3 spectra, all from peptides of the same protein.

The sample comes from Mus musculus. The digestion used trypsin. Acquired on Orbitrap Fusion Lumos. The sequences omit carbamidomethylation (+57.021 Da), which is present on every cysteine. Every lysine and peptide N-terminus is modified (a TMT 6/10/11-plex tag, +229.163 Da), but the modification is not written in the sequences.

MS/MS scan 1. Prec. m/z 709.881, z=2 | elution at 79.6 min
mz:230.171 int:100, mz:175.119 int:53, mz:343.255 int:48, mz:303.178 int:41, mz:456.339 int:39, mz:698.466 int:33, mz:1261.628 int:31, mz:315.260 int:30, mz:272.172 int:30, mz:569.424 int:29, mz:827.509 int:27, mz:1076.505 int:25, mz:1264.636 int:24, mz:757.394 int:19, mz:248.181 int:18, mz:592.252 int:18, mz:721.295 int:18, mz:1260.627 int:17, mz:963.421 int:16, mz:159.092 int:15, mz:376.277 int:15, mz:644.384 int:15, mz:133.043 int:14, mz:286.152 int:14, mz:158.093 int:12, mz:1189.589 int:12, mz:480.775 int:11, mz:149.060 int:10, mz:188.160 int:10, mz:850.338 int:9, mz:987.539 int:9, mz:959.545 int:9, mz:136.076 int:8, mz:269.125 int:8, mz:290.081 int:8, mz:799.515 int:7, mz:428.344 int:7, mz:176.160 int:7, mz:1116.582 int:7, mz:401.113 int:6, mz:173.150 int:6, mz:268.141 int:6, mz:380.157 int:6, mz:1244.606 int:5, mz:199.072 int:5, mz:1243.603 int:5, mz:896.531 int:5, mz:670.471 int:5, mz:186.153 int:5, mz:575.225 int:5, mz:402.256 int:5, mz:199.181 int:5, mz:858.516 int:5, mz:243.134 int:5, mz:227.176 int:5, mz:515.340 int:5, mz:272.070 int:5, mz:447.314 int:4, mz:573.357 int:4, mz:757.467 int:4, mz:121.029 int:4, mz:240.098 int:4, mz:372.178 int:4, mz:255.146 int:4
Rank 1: LLLEECEQR
Confidence in the match: 99%
Assigned peaks: 133.043 is immonium C(cam); 158.093 is y1-NH3; 175.119 is y1; 199.181 is int. LL-CO; 227.176 is int. LL; 230.171 is cleaved tag; 243.134 is int. LE; 272.070 is int. EC-H2O; 286.152 is y2-NH3; 290.081 is int. EC; 303.178 is y2; 315.260 is a1; 343.255 is b1; 372.178 is int. LEE; 428.344 is a2; 456.339 is b2; 569.424 is b3; 575.225 is y4-NH3; 592.252 is y4; 670.471 is a4; 698.466 is b4; 721.295 is y5; 799.515 is a5; 827.509 is b5; 850.338 is y6; 959.545 is a6; 963.421 is y7; 987.539 is b6; 1076.505 is y8; 1116.582 is b7

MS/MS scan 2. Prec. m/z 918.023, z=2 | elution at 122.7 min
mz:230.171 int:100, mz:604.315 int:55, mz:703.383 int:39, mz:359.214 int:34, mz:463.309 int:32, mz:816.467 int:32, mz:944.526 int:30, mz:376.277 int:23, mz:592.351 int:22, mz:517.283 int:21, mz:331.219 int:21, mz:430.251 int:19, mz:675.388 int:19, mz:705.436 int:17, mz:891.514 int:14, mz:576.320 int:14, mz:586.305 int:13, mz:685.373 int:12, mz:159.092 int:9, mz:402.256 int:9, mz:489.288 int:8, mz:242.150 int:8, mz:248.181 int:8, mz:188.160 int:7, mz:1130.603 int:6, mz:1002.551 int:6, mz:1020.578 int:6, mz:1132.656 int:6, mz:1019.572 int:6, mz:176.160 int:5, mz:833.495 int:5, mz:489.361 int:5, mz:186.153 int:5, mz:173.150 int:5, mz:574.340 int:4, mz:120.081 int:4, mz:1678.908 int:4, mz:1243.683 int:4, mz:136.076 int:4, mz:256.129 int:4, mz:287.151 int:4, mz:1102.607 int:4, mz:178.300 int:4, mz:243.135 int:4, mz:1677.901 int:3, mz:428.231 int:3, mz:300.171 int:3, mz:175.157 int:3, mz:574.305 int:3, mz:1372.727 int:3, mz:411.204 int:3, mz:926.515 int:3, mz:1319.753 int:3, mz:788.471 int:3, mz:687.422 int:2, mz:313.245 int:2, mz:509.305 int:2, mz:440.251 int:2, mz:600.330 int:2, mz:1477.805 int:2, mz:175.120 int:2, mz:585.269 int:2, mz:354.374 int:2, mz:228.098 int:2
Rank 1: EASSVLQWLESK
Confidence in the match: 99%
Assigned peaks: 159.092 is immonium W; 230.171 is cleaved tag; 242.150 is int. LQ; 243.135 is int. LE; 300.171 is int. WL; 331.219 is a1; 359.214 is b1; 376.277 is y1; 402.256 is a2; 428.231 is int. LQW; 430.251 is b2; 463.309 is y2; 489.288 is a3; 517.283 is b3; 574.340 is y3-H2O; 576.320 is a4; 586.305 is b4-H2O; 592.351 is y3; 604.315 is b4; 675.388 is a5; 685.373 is b5-H2O; 687.422 is y4-H2O; 703.383 is b5; 705.436 is y4; 788.471 is a6; 816.467 is b6; 891.514 is y5; 926.515 is b7-H2O; 944.526 is b7; 1002.551 is y6-NH3; 1019.572 is y6; 1020.578 is y6 M+1; 1102.607 is a8; 1130.603 is b8; 1132.656 is y7; 1243.683 is b9; 1372.727 is b10

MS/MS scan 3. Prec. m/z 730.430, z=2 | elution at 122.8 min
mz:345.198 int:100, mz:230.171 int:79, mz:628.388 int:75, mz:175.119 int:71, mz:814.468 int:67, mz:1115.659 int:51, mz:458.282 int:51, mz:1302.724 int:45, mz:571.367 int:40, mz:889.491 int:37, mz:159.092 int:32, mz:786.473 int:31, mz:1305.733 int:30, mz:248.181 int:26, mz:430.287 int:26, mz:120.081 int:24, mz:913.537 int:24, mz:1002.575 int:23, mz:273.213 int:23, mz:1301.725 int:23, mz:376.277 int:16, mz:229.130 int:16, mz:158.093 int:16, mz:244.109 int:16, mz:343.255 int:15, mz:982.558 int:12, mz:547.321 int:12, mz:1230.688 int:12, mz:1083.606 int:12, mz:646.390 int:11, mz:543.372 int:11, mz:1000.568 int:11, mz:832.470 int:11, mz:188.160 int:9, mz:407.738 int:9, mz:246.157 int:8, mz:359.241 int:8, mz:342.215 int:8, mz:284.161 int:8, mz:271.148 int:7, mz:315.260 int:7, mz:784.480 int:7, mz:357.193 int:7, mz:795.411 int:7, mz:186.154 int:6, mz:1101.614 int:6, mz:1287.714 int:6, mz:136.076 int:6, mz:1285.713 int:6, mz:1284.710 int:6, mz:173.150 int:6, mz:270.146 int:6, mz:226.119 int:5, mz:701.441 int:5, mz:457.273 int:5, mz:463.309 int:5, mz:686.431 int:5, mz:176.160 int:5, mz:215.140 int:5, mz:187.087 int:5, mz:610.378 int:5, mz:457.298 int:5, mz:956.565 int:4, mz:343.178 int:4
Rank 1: DLLGWVSTLAR
Confidence in the match: 99%
Assigned peaks: 158.093 is y1-NH3; 159.092 is immonium W; 175.119 is y1; 215.140 is int. TL; 229.130 is y2-NH3; 230.171 is cleaved tag; 244.109 is int. GW; 246.157 is y2; 342.215 is y3-NH3; 343.178 is int. GWV; 345.198 is b1; 357.193 is int. LGW; 359.241 is y3; 407.738 is y7-H2O^2+; 430.287 is a2; 458.282 is b2; 543.372 is a3; 547.321 is y5; 571.367 is b3; 610.378 is b4-H2O; 628.388 is b4; 646.390 is y6; 786.473 is a5; 814.468 is b5; 832.470 is y7; 889.491 is y8; 913.537 is b6; 982.558 is b7-H2O; 1000.568 is b7; 1002.575 is y9; 1083.606 is b8-H2O; 1101.614 is b8; 1115.659 is y10

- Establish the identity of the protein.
  Microtubule-actin cross-linking factor 1, isoforms 1/2/3/4 (Macf1, Q9QXZ0).